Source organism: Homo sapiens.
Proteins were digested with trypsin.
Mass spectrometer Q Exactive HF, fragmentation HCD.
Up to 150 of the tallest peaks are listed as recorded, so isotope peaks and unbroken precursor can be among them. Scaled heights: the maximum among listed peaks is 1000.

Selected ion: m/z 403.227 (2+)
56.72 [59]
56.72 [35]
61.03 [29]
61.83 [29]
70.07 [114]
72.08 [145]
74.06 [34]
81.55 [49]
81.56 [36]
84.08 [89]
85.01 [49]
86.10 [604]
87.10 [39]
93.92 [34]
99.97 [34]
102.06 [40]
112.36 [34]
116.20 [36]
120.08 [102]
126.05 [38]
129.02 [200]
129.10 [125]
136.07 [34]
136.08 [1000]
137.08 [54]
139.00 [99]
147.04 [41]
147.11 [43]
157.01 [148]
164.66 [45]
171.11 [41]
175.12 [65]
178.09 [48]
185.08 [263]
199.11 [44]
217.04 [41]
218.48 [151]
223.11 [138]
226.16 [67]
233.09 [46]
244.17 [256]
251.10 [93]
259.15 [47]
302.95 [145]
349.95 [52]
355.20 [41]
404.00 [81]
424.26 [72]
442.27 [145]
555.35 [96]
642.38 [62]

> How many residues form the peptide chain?
Its length is 7 residues.

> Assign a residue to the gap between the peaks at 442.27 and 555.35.
The residue matching the gap of 113.08 is leucine or isoleucine (L/I), residue mass 113.08.

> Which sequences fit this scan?
YSLPTPK
Posterior probability: 99%

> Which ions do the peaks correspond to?
70.07 → immonium P
74.06 → immonium T
84.08 → immonium K-NH3
86.10 → immonium L/I
87.10 → immonium L/I iso1
129.10 → y(1)-H2O
136.08 → immonium Y
137.08 → immonium Y iso1
147.11 → y(1)
171.11 → internal PT-CO
199.11 → internal PT
223.11 → a(2)
226.16 → y(2)-H2O
233.09 → b(2)-H2O
244.17 → y(2)
251.10 → b(2)
424.26 → y(4)-H2O
442.27 → y(4)
555.35 → y(5)
642.38 → y(6)

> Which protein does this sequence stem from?
RNA-binding protein NOB1 (NOB1, Q9ULX3), residues 324 to 330.